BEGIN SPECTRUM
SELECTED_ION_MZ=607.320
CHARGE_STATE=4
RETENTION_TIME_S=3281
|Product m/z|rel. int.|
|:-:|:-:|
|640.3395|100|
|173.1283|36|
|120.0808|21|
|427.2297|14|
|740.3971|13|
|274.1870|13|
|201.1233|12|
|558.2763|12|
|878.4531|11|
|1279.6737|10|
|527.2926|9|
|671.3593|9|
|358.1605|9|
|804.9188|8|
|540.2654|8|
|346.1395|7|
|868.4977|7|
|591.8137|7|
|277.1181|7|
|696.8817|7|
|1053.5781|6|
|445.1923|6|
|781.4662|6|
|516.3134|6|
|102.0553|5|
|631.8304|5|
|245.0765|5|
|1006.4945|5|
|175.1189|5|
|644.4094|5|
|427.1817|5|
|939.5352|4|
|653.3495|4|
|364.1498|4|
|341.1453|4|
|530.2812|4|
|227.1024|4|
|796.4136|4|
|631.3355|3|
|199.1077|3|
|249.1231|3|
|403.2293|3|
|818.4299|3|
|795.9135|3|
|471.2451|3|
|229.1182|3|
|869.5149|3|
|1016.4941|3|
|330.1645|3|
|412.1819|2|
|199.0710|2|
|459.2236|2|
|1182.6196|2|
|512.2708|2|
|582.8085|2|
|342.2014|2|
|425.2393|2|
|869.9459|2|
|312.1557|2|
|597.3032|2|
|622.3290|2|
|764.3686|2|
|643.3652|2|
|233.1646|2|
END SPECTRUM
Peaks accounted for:
| m/z | ion |
|---|---|
| 175.1189 | y1 |
| 274.1870 | y2 |
| 403.2293 | y3 |
| 516.3134 | y4 |
| 644.4094 | y5 |
| 781.4662 | y6 |
| 868.4977 | y7 |
| 939.5352 | y8 |
| 1053.5781 | y9 |
| 527.2926 | y9++ |
| 1182.6196 | y10 |
| 591.8137 | y10++ |
| 1279.6737 | y11 |
| 640.3395 | y11++ |
| 427.2297 | y11+++ |
| 696.8817 | y12++ |
| 740.3971 | y13++ |
| 804.9188 | y14++ |
| 878.4531 | y15++ |
| 201.1233 | b2 |
| 330.1645 | b3 |
| 445.1923 | b4 |
| 558.2763 | b5 |
| 671.3593 | b6 |
| 818.4299 | b7 |
| 582.8085 | y10-H2O++ |
| 631.3355 | y11-H2O++ |
| 631.8304 | y11-NH3++ |
| 795.9135 | y14-H2O++ |
| 796.4136 | y14-NH3++ |
| 869.9459 | y15-NH3++ |
| 312.1557 | b3-H2O |
| 427.1817 | b4-H2O |
| 540.2654 | b5-H2O |
| 653.3495 | b6-H2O |
| 1016.4941 | b9-H2O |
| 173.1283 | a2 |
| 530.2812 | a5 |
| 643.3652 | a6 |
| 199.1077 | internal PE-CO |
| 227.1024 | internal PE |
| 229.1182 | internal DL |
| 245.0765 | internal ED |
| 249.1231 | internal FE-CO |
| 277.1181 | internal FE |
| 341.1453 | internal PEN |
| 342.2014 | internal DLI |
| 346.1395 | internal FES-H2O |
| 358.1605 | internal LED |
| 364.1498 | internal FES |
| 412.1819 | internal PENA |
| 471.2451 | internal LEDL |
| 102.0553 | immonium E |
| 120.0808 | immonium F |
Possible peptides:
  SLEDLIFESLPENASHKLEVR | 0.99
PTMs: none | Molecular formula: C107H172N28O36 | Theoretical neutral mass: 2425.2489 Da | Cleavages seen: 19 of 20 | Taxon: Homo sapiens | Neutral mass: 2425.251 Da

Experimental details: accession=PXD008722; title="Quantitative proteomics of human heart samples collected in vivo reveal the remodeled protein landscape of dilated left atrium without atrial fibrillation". The origin of the sample is Homo sapiens. The sample: material: right atrium biopsy; clinical group: mitral valve regurgitation; fraction: 9. Enzyme used for proteolysis: trypsin. The measurements used Q Exactive as the mass spectrometer and HCD for fragmentation.